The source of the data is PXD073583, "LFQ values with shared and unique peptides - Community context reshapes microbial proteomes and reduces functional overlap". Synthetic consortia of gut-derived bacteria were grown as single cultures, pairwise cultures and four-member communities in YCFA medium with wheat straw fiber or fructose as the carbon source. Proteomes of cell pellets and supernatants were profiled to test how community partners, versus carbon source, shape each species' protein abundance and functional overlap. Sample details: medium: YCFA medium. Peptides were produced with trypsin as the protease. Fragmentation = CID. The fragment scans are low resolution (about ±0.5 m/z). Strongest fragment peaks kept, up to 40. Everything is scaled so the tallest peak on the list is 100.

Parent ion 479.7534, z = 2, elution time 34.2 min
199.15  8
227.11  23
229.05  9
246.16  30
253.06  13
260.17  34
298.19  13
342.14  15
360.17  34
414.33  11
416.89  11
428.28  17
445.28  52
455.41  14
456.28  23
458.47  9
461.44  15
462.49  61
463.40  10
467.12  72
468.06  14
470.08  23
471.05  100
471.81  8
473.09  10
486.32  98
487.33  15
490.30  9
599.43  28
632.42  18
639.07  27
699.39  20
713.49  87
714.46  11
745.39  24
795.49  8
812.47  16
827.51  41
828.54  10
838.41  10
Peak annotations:
  260.17 y2 +IK
  486.32 y4 +PE
  599.43 y5 +I
  713.49 y6 +N
  827.51 y7 +N
  414.33 y7++
  246.16 b2 +MN
  360.17 b3 +N
  699.39 b6 +IPE
  812.47 b7 +I
  229.05 b2-NH3
  342.14 b3-H2O
  456.28 b4-NH3
  795.49 b7-NH3
  471.05 p-H2O++
  487.33 y4 isotope
  714.46 y6 isotope
  828.54 y7 isotope
Interpretation: MNNIPEIK (99%)
Modified residues: none | Precursor mass error: -3.2 ppm | Matched intensity: 56% | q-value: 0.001 | Protein: L-fucose isomerase (SAMN02745229_03250, A0A1M6BYV3) | Protein positions: 1-8 | Taxon: Butyrivibrio fibrisolvens | Residues whose order the peaks leave open: P5-E6